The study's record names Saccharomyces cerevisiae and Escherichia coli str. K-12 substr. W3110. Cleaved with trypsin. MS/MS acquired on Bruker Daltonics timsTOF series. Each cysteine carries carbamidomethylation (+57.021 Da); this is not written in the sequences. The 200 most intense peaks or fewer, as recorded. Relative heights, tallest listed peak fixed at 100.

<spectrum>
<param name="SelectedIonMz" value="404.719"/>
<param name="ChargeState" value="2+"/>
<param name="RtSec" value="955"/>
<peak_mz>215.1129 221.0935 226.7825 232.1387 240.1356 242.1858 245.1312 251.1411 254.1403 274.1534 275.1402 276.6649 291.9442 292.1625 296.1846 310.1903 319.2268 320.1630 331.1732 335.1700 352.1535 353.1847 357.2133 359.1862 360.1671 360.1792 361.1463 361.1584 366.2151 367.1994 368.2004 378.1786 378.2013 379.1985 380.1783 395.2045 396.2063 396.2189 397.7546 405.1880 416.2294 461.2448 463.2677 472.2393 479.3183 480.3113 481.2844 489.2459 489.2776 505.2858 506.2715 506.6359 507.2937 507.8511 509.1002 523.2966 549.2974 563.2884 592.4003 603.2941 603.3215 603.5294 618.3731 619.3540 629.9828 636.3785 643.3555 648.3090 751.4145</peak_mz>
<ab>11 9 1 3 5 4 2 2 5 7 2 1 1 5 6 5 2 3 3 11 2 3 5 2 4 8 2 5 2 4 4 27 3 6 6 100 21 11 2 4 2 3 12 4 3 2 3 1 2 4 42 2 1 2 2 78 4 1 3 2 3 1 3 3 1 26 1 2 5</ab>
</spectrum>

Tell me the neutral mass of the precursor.
807.423 Da, where the mass equals 2 times (m/z − 1.00728).

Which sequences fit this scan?
1. GDLKYGR - 99%

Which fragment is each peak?
232.14 is y2 | 395.20 is y3 | 523.30 is y4 | 636.38 is y5 | 751.41 is y6 | 215.11 is y2-NH3 | 378.18 is y3-NH3 | 505.29 is y4-H2O | 506.27 is y4-NH3 | 619.35 is y5-NH3 | 367.20 is y6-H2O++ | 396.22 is b4-H2O | 242.19 is int LK | 292.16 is int KY | 357.21 is int DLK | 396.21 is y3 M+1

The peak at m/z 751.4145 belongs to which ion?
What appears at m/z 751.4145 is y6, namely the last 6 residues (DLKYGR), charge 1+.

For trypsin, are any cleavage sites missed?
Missed cleavages: 1; C-terminal to K4.

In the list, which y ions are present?
y2, y3, y4, y5 and y6.